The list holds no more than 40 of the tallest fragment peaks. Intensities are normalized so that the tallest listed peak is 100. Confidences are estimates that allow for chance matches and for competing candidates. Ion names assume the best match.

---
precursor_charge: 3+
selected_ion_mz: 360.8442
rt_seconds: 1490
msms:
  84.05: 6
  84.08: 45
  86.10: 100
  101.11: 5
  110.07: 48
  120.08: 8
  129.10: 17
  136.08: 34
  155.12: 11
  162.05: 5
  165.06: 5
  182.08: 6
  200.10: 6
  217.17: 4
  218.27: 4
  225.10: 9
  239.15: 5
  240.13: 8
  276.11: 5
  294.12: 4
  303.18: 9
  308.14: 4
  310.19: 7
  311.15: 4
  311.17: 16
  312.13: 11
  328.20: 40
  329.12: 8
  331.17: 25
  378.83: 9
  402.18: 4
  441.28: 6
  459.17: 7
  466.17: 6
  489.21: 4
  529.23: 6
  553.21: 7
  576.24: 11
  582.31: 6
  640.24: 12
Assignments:
84.05 → imm(Q-17)
84.08 → imm(K-17)
86.10 → imm(L/I)
101.11 → a_1
110.07 → imm(H)
136.08 → imm(Y)
182.08 → y_1
200.10 → internal QA
225.10 → internal SH
239.15 → b_2-18
240.13 → b_2-17
294.12 → internal SSH-18
310.19 → b_3-18
311.17 → b_3-17
312.13 → internal SSH
328.20 → b_3
329.12 → y_2
402.18 → y_3-64
441.28 → b_4
459.17 → internal SSHM(ox)
466.17 → y_3
489.21 → y_4-64
553.21 → y_4
576.24 → y_5-64
640.24 → y_5
Shortlist:
#1 KQALSSHM(ox)Y: secure
PTMs: oxidation on M8
Chemical formula: C46H73N13O15S
Precursor error: +3.5 ppm
Matched intensity: 77%
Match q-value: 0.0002
Source protein: Mitotic checkpoint serine/threonine-protein kinase BUB1 (BUB1, O43683)
Organism: Homo sapiens

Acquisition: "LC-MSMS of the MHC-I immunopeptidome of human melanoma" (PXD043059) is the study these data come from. Material from Homo sapiens was analysed. Recorded for this sample: extract: MHC class I immunoprecipitated peptides. Sample preparation did not include digestion with a protease. The mass spectrometer was orbitrap.